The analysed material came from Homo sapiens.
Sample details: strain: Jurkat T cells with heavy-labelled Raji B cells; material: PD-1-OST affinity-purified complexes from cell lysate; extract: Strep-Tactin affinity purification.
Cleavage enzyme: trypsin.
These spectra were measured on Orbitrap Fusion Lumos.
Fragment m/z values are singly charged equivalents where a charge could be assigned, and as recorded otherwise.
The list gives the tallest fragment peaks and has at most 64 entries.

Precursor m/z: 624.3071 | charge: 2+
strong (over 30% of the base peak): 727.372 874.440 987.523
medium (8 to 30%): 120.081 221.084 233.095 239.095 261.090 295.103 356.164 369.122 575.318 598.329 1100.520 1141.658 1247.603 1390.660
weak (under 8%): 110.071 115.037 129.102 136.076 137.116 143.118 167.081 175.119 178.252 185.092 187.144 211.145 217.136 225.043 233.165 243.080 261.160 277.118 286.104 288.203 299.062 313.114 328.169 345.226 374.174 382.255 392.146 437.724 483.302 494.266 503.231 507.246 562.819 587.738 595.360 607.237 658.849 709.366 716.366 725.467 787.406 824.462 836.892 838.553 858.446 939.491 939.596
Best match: EMIFEDTNLK(+8.01)
Assignment confidence: 0.99
Mods: a heavy SILAC label on K10
Elemental formula: C48[13C]6H86N10[15N]2O19S
Calculated mass: 1246.5995 Da
Error: +0.1 ppm
Bonds covered: 6 of 9
Protein's organism: Homo sapiens
Neutral mass: 1246.600 Da
Stretches of unproven order: E1-M2, N8-K10
Fragment annotation: 382.26 -> y_3; 483.30 -> y_4; 598.33 -> y_5; 727.37 -> y_6; 874.44 -> y_7; 437.72 -> y_7 2+; 987.52 -> y_8; 494.27 -> y_8 2+; 261.09 -> b_2; 374.17 -> b_3; 137.12 -> y_1-H2O; 709.37 -> y_6-H2O; 243.08 -> b_2-H2O; 356.16 -> b_3-H2O; 503.23 -> b_4-H2O; 233.10 -> a_2; 1247.60 -> precursor; 233.17 -> int. IF-CO; 261.16 -> int. IF; 277.12 -> int. FE; 392.15 -> int. FED; 120.08 -> imm. F